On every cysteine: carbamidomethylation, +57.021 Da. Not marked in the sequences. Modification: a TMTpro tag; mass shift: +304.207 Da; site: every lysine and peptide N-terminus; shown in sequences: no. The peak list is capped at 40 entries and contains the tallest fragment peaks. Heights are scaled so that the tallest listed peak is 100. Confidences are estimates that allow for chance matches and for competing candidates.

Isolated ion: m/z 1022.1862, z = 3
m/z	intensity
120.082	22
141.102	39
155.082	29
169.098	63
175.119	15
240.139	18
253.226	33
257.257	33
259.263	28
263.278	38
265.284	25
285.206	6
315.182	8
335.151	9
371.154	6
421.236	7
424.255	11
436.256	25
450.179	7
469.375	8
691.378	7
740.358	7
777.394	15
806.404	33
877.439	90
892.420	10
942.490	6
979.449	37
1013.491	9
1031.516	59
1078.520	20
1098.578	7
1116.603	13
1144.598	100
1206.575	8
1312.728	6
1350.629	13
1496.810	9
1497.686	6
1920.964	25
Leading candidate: MPGTDAPGIPAALAFGSQVSDTLLDCR 99%
Modified residues: only the fixed ones
Elemental formula: C126[13C]7H215N33[15N]2O43S2
Bonds covered: 17 of 26
Neutral mass: 3063.537 Da
Order taken from the database: P2-T4, P7-G8, P10-L13, G16-S17, T22-L24
Assigned peaks: 175.12 is y1+ | 335.15 is y2+ | 450.18 is y3+ | 777.39 is y6+ | 892.42 is y7+ | 979.45 is y8+ | 1078.52 is y9+ | 1206.58 is y10+ | 1350.63 is y12+ | 1497.69 is y13+ | 1920.96 is y18+ | 436.26 is b1+ | 691.38 is b4+ | 806.40 is b5+ | 877.44 is b6+ | 1031.52 is b8+ | 1144.60 is b9+ | 1496.81 is b13+ | 740.36 is y13-H2O++ | 1013.49 is b8-H2O+ | 1116.60 is a9+ | 141.10 is AP-CO internal | 155.08 is PG internal | 169.10 is AP internal | 371.15 is PGTD internal | 424.26 is PAALA internal | 120.08 is immonium F

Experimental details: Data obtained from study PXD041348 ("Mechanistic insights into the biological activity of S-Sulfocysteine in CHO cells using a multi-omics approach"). Sample species: Cricetulus griseus. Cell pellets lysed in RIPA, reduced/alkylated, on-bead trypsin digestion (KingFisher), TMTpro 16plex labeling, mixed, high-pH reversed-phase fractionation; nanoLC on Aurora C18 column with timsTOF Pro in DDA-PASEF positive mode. Sample conditions: run type: fraction series; strain: CHO-K1 GS; material: cells; extract: tryptic peptides, high pH reversed-phase fraction; fraction: fraction 3. Digestion of the proteins employed trypsin. The experiment used timsTOF Pro as its mass spectrometer.